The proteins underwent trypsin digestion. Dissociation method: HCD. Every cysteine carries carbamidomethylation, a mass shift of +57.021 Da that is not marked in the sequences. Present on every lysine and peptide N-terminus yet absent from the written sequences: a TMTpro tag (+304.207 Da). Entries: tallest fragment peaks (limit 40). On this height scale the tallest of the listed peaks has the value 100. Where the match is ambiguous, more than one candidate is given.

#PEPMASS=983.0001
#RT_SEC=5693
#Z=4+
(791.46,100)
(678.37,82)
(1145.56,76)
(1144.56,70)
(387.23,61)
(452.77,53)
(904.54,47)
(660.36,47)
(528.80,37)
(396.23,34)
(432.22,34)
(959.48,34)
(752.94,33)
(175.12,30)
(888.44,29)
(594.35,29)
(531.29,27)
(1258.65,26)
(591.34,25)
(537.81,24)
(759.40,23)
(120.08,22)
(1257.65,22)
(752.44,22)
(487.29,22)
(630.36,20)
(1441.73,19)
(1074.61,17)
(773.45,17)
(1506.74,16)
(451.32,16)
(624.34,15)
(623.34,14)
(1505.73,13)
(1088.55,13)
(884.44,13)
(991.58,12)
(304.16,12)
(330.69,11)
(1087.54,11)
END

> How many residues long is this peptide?
The peptide is 34 residues long.

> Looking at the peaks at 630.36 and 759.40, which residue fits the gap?
A difference of 129.04 is observed; it matches glutamate (E), residue mass 129.04.

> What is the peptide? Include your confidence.
ASGASILSTLANLEGEETFEVTM[+15.9949]LGQAEEVVQER
Reliability: near certain

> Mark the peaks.
imm. F (120.08); y1+ (175.12); y2+ (304.16); y3+ (432.22); y4+ (531.29); b4+ (591.34); y5+ (630.36); b5-H2O+ (660.36); b5+ (678.37); y6+ (759.40); b6-H2O+ (773.45); b6+ (791.46); y7+ (888.44); b7+ (904.54); y8+ (959.48); b8+ (991.58); b9-H2O+ (1074.61); y9+ (1087.54); y9+ iso1 (1088.55); y10+ (1144.56); y10+ iso1 (1145.56); y11+ (1257.65); y11+ iso1 (1258.65); y13-CH4SO+ (1441.73); y13+ (1505.73); y13+ iso1 (1506.74)

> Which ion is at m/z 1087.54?
It is y9+ at m/z 1087.54: the last 9 residues (QAEEVVQER), charge 1+.

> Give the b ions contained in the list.
b4, b5, b6, b7 and b8.

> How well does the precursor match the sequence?
Theoretical m/z 982.9969; mass error +3.3 ppm.

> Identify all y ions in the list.
y1, y2, y3, y4, y5, y6, y7, y8, y9, y10, y11 and y13.